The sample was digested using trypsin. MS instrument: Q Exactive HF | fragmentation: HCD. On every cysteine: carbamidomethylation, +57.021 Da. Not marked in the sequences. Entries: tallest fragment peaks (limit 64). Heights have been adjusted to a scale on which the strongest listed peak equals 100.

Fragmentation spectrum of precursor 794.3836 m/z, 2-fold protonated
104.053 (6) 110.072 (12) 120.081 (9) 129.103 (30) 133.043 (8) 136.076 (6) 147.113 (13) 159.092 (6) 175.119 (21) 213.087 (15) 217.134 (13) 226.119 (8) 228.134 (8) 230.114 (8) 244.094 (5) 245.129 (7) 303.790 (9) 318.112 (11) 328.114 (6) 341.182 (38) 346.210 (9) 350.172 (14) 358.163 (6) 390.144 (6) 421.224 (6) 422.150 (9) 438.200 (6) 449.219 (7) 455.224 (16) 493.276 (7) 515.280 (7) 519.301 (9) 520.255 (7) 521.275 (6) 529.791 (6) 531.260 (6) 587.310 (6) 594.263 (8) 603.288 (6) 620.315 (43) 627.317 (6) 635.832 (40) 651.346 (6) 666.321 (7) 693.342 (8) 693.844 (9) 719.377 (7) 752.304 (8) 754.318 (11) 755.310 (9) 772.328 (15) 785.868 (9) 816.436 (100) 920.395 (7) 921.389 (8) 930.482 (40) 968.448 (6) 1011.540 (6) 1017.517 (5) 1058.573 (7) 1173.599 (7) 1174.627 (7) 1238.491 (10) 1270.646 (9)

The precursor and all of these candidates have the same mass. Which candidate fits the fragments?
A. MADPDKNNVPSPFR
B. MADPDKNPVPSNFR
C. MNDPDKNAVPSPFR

Answer: B (MADPDKNPVPSNFR).

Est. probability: 99%
Annotation:
ion	m/z
imm. M	104.05
imm. F	120.08
y1	175.12
internal-DP	213.09
b3	318.11
internal-DPD	328.11
internal-PDK	341.18
internal-PDKN	455.22
y9-17^2	521.28
y9^2	529.79
y10^2	587.31
y5-17	603.29
y5	620.32
y11-17^2	627.32
y11^2	635.83
internal-PDKNPV	651.35
y12^2	693.34
y12^2+i	693.84
y6	719.38
b7-18	754.32
b7-17	755.31
b7	772.33
prec-17^2	785.87
y7	816.44
y8	930.48
b9	968.45
y9	1058.57
y10	1173.60
y11	1270.65